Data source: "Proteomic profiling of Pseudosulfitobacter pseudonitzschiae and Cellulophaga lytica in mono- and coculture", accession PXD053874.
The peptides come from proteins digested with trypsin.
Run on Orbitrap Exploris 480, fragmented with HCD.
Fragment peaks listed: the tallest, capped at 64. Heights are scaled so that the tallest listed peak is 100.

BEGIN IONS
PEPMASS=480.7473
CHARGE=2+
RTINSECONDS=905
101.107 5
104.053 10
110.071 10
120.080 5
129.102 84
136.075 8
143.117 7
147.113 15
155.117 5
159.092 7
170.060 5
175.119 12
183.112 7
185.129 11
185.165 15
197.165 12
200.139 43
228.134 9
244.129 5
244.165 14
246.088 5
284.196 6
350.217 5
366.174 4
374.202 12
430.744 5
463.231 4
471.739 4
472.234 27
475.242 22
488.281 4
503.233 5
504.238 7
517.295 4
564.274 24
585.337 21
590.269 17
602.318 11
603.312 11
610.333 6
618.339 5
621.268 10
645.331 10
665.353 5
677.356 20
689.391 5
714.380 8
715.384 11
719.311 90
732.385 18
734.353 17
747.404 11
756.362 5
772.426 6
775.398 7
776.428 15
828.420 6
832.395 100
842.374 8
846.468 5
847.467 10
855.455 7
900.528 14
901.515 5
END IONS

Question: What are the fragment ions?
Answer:
832.395	y6
719.311	y5
472.234	p-NH3++
475.242	y3
590.269	y4
175.119	y1
159.092	immonium W
101.107	a1
471.739	p-H2O++

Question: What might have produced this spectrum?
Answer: KLEDNWR
Match confidence: 0.90
Other contenders: n/a

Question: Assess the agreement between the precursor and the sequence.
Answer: Theoretical m/z = 480.7485, thus error = -2.5 ppm.

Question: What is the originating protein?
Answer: TPR domain protein (Celly_1384, F0RHU7, Cellulophaga lytica), residues 489 to 495.

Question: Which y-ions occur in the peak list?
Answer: y1, y3, y4, y5 and y6.

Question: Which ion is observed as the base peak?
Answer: The ion y6 accounts for m/z 832.395: the last 6 residues (LEDNWR), charge 1+.